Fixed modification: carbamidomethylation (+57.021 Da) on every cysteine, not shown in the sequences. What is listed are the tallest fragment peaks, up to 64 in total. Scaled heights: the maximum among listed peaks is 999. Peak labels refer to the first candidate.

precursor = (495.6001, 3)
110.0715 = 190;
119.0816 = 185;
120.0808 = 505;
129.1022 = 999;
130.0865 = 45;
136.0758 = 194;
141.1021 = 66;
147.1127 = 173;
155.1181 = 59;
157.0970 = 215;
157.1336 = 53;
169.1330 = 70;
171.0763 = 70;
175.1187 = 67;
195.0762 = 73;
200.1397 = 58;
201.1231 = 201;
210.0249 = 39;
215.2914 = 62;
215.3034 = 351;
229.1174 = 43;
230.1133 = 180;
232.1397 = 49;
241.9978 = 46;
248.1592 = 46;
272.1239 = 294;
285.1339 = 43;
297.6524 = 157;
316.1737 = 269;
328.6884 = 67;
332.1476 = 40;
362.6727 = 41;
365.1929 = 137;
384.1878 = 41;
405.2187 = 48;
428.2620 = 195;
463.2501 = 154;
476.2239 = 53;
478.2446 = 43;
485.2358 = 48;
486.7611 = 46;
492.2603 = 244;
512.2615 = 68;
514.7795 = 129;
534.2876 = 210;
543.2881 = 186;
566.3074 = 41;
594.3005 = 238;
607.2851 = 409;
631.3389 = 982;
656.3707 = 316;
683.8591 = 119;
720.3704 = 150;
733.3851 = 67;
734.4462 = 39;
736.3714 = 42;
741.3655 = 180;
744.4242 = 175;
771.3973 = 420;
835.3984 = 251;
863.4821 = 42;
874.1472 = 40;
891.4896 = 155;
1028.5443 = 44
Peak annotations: 110.0715 -> imm(H), 120.0808 -> imm(F), 129.1022 -> y1-H2O, 130.0865 -> y1-NH3, 147.1127 -> y1, 230.1133 -> b2, 248.1592 -> y2, 297.6524 -> b5 2+, 316.1737 -> y6 2+, 362.6727 -> b6-NH3 2+, 365.1929 -> internal-NLH, 384.1878 -> internal-PASQ, 463.2501 -> y4, 485.2358 -> internal-PASQT, 512.2615 -> internal-NLHF, 514.7795 -> y9 2+, 534.2876 -> y5, 566.3074 -> a5, 594.3005 -> b5, 631.3389 -> y6, 683.8591 -> y12-NH3 2+, 741.3655 -> b6, 744.4242 -> y7, 891.4896 -> y8, 1028.5443 -> y9
What it could be:
#1 TQNLHFLPASQTK (almost certain, 99%)
Modifications: none; Calculated mass: 1483.7783 Da; Matched intensity: 52%; Bond coverage: 9 of 12; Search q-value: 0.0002; Protein match: Septum site-determining protein MinD (minD, B9LA89); Observed mass: 1483.778 Da; Stretches of unproven order: T1-Q2, N3-L4, S10-Q11

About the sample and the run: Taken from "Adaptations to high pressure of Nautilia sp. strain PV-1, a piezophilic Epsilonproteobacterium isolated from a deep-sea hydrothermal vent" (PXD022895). Taxon: Nautilia sp. PV-1. Sample conditions: strain: PV-1; material: cells; genome: NZ_CP026530. Cleaved with trypsin. Analysis was carried out on Q Exactive HF.